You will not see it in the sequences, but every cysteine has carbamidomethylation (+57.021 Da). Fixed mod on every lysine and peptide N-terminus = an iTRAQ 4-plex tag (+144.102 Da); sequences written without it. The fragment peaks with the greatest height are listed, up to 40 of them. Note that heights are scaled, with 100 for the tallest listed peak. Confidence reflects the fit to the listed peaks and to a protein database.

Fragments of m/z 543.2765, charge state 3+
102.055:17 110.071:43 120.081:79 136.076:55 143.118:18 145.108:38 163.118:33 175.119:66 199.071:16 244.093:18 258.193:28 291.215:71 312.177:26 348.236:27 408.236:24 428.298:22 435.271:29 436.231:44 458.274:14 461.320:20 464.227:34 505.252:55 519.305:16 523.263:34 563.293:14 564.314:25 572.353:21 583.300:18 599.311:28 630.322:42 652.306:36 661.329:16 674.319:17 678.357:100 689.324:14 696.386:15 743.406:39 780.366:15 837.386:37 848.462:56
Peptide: GSFSEQGINEFLR (confidence 99%)
Mods: only the fixed ones | Calculated mass: 1626.8124 Da | Taxon: Mus musculus
Annotated peaks: {"175.119": "y1 +R", "435.271": "y3 +FL", "564.314": "y4 +E", "678.357": "y5 +N", "848.462": "y7 +GI", "436.231": "b3 +GSF", "523.263": "b4 +S", "652.306": "b5 +E", "780.366": "b6 +Q", "837.386": "b7 +G", "661.329": "y5-NH3", "505.252": "b4-H2O", "408.236": "a3", "244.093": "internal-NE", "102.055": "immonium E", "120.081": "immonium F", "145.108": "tag ion"}

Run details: The analysed material came from Mus musculus. Peptides were produced with trypsin as the protease. Source instrument: Q Exactive.